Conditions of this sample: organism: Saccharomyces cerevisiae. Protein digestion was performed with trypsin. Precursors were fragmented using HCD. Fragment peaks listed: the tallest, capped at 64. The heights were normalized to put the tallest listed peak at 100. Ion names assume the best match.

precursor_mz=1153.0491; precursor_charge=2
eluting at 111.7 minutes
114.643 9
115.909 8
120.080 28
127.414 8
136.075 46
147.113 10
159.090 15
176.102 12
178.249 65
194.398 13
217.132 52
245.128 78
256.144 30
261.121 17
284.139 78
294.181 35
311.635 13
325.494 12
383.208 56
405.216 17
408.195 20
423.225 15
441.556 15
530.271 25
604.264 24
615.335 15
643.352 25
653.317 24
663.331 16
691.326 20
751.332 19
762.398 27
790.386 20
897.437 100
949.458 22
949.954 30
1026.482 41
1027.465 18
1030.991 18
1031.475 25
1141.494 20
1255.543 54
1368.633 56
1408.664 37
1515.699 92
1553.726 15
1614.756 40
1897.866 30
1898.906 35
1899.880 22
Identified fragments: 897.44 y7+ | 1515.70 y12+ | 245.13 b2+ | 284.14 int PW | 1368.63 y11+ | 383.21 int PWV | 1255.54 y10+ | 217.13 a2+ | 136.08 Y immonium | 1026.48 y8+ | 1614.76 y13+ | 1408.66 b11+ | 294.18 y2+ | 949.95 y15++ iso1 | 256.14 int PW-CO | 1897.87 y15+ | 120.08 F immonium | 762.40 a6+ | 653.32 y5+ | 604.26 int PFTEE | 949.46 y15++ | 1141.49 y9+ | 790.39 b6+ | 691.33 b5+ | 408.20 b3+ | 751.33 int PFTEEF | 1030.99 y16++ | 405.22 y3-H2O+ | 663.33 a5+ | 423.23 y3+ | 159.09 W immonium | 147.11 y1+
Peptide: FPYPWVFLNDEPFTEEFK
Confidence in the match: 99%
Runners-up: none close
Calculated monoisotopic mass: 2304.0779 Da
Share of listed intensity explained: 77%
Observed mass: 2304.084 Da
Order taken from the database: F1-P2, P4-W5, P12-F13, T14-E15